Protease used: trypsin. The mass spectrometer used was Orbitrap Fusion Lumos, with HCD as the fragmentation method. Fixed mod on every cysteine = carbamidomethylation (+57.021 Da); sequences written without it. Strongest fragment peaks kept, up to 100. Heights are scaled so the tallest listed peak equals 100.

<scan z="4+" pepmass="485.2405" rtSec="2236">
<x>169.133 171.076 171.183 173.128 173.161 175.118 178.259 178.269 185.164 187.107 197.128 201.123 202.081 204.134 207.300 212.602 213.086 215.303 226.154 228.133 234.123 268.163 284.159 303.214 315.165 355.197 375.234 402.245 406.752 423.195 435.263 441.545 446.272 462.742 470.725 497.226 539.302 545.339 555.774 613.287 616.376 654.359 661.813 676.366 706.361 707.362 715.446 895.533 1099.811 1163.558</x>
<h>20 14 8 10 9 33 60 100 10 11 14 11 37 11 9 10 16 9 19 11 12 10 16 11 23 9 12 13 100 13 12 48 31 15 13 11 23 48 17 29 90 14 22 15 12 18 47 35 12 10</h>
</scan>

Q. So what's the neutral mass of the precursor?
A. Take the m/z, subtract 1.00728, multiply what remains by 4, and you get 1936.933 Da.

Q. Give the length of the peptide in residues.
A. Its length is 17 residues.

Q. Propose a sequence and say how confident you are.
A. QSVTSLPDADTFHHQVR
Estimated probability: 99%

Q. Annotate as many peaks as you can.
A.
| m/z | ion |
|---|---|
| 175.118 | y(1) +R |
| 402.245 | y(3) +QV |
| 539.302 | y(4) +H |
| 676.366 | y(5) +H |
| 462.742 | y(7) 2+ +TF |
| 555.774 | y(9) 2+ +AD |
| 613.287 | y(10) 2+ +D |
| 661.813 | y(11) 2+ +P |
| 441.545 | y(11) 3+ |
| 315.165 | b(3) +QSV |